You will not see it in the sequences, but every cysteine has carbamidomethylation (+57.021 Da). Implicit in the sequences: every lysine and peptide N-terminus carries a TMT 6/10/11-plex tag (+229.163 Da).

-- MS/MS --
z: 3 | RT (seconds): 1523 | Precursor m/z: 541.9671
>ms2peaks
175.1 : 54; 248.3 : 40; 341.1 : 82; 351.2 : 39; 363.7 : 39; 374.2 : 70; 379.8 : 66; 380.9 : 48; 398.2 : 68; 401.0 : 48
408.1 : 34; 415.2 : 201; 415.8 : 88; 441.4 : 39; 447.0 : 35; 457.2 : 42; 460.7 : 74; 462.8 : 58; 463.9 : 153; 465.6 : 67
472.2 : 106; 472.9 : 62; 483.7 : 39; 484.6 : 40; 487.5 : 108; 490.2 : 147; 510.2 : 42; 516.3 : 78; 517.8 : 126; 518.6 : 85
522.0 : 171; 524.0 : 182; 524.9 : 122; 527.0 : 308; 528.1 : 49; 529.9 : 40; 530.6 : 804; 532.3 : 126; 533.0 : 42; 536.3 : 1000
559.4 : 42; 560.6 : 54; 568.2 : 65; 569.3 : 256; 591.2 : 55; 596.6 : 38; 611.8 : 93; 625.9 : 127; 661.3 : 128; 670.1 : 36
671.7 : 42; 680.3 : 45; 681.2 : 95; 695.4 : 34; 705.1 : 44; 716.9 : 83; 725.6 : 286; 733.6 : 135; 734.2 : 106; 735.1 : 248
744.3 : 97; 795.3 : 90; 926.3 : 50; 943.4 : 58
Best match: RLSNENHGIAQR, very high
Calculated monoisotopic mass: 1622.8804 Da
Error: -0.6 ppm
Explained intensity: 37%
Bonds covered: 6 of 11
Source protein: Inter-alpha-trypsin inhibitor heavy chain H2 (ITIH2, P19823)
Location: 464-475
Neutral mass: 1622.879 Da
Order not shown by the fragments: R1-N4, H7-I9
Peak labels: y1 = 175.1 | y6^2 = 341.1 | y3 = 374.2 | y7^2 = 398.2 | b5^2 = 415.2 | y8^2 = 462.8 | b6^2 = 472.2 | parent-H2O^3 = 536.3 | b8^2 or b3-NH3 = 569.3 | b9^2 = 625.9 | b10^2 = 661.3 | y6 = 681.2 | b11^2 = 725.6 | y7 = 795.3 | b6 = 943.4

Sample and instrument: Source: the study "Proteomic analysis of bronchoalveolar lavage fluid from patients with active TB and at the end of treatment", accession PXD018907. The origin of the sample is Homo sapiens. The sample: material: bronchoalveolar lavage fluid supernatant; mixed groups: active TB pretreatment and end of treatment in one TMT set; extract: albumin and IgG depleted, C18 StageTip fractionated peptides; fraction: fraction 4. Cleaved with trypsin. The spectra come from Orbitrap Fusion Lumos, and fragmentation was by CID. Expect fragment mass errors of up to 0.5 m/z.